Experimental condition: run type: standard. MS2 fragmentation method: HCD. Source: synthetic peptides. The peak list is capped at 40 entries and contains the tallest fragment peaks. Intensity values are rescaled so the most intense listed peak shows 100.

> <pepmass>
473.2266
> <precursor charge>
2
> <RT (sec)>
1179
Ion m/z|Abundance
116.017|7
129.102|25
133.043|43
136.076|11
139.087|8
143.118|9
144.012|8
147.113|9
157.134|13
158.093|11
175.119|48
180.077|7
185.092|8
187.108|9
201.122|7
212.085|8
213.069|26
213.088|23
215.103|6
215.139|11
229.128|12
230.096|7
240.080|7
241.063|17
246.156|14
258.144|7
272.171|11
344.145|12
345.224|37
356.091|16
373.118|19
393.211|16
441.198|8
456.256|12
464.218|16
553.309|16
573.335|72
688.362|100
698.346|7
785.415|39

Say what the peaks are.
y1+ +R at 175.119, y2+ +A at 246.156, y3+ +V at 345.224, y5+ +VE at 573.335, y6+ +D at 688.362, y7+ +P at 785.415, y7++ at 393.211, b3+ +C[Carbamidomethyl]PD at 373.118, y1-NH3+ at 158.093, y2-NH3+ at 229.128, y4-H2O+ at 456.256, b2-H2O+ at 240.080, a1+ at 133.043, a2+ at 230.096, prec-H2O++ at 464.218, internal-PD-CO at 185.092, internal-DV-CO at 187.108, internal-PD at 213.088, internal-DV at 215.103, internal-DVE at 344.145, internal-PDVE at 441.198

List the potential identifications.
C[Carbamidomethyl]PDVEVAR
Assignment confidence: 0.99